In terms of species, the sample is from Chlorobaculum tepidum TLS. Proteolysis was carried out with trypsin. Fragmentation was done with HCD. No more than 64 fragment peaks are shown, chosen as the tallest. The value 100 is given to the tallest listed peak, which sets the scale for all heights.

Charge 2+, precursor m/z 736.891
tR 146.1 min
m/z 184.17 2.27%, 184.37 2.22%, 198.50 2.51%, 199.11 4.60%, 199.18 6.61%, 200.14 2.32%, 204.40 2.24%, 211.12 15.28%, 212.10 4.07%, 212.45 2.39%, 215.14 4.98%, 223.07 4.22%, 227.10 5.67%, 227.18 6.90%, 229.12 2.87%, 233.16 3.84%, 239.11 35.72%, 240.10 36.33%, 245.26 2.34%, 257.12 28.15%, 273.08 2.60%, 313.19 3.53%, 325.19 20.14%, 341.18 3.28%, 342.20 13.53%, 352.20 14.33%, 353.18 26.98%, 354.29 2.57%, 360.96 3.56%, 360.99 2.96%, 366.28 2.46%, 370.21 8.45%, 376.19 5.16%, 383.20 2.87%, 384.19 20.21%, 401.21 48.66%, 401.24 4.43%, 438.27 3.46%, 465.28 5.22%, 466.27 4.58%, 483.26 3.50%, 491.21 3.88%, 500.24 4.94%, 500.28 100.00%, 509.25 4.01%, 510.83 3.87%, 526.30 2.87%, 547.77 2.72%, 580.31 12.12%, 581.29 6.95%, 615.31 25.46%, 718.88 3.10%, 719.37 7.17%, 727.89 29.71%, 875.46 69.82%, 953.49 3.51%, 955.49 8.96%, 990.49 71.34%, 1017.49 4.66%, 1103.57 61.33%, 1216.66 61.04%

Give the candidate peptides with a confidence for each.
QQILDFIDVPER
ID confidence: 99%
Could also be: none

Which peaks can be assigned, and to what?
199.11  int PE-CO
199.18  int IL-CO
227.10  int PE
227.18  int IL
229.12  int LD
239.11  b(2)-H2O
240.10  b(2)-NH3
257.12  b(2)
342.20  int ILD
352.20  b(3)-H2O
353.18  b(3)-NH3
370.21  b(3)
376.19  int LDF
383.20  y(3)-H2O
384.19  y(3)-NH3
401.21  y(3)
465.28  b(4)-H2O
466.27  b(4)-NH3
483.26  y(4)-NH3
491.21  int DFID
500.28  y(4)
580.31  b(5)-H2O
581.29  b(5)-NH3
615.31  y(5)
727.89  precursor-H2O 2+
875.46  y(7)
955.49  b(8)-H2O
990.49  y(8)
1103.57  y(9)
1216.66  y(10)